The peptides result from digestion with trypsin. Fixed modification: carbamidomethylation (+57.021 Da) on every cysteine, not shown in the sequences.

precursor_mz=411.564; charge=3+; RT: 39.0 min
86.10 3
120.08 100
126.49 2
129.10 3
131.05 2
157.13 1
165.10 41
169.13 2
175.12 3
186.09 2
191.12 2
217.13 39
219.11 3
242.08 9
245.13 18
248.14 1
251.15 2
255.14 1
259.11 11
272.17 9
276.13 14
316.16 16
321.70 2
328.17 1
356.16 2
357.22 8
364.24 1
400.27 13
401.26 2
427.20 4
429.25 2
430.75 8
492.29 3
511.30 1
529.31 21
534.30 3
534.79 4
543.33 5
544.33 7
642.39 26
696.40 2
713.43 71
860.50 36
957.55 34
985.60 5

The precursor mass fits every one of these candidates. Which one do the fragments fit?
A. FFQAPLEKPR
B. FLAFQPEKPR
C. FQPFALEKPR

C
Compare the matched b and y ions: 6 for A, 4 for B and 12 for C.

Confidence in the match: confident
Ion assignments:
86.10,imm L/I
120.08,imm F
175.12,y1
191.12,internal-FA-CO
217.13,internal-PF-CO
219.11,internal-FA
245.13,internal-PF
248.14,a2
255.14,y2-NH3
259.11,b2-NH3
272.17,y2
276.13,b2
316.16,internal-PFA
321.70,y5^2
356.16,b3-NH3
357.22,y6^2
400.27,y3
429.25,internal-PFAL
430.75,y7^2
529.31,y4
534.30,y9-H2O^2
534.79,y9-NH3^2
642.39,y5
696.40,y6-NH3
713.43,y6
860.50,y7
957.55,y8